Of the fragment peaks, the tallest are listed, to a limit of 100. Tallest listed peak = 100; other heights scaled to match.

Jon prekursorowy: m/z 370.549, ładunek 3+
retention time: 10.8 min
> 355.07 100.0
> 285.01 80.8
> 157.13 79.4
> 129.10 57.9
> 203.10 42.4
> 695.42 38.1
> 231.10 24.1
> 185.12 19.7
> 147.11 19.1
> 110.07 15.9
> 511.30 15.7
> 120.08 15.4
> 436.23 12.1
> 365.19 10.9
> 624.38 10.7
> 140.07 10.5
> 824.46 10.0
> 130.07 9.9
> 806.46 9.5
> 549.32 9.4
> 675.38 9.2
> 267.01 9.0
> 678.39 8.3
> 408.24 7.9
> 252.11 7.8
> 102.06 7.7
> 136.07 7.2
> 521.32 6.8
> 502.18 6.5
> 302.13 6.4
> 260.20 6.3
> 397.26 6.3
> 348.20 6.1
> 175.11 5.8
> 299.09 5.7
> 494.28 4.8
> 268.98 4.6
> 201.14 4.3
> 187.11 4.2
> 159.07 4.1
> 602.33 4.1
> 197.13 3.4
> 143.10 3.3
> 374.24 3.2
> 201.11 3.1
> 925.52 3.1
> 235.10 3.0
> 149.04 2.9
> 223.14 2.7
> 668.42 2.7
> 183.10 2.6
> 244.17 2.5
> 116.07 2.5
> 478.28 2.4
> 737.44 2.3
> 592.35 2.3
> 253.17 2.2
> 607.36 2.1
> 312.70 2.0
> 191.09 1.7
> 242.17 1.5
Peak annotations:
mz,ion
102.06,E immonium
110.07,H immonium
147.11,y1
157.13,a2
260.20,y2
302.13,internal TEA
312.70,y5^2
365.19,internal INH
397.26,y3
436.23,internal AINH
478.28,internal INHI
494.28,y4-NH3
511.30,y4
607.36,y5-NH3
624.38,y5
678.39,y6-NH3
695.42,y6
806.46,y7-H2O
824.46,y7
925.52,y8
Best match: AITEAINHIK (confidence 0.99)
Modified residues: none; Share of listed intensity explained: 35%; Bond coverage: 8 of 9; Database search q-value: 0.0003; Order taken from the database: A1-I2

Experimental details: Proteins were digested with trypsin.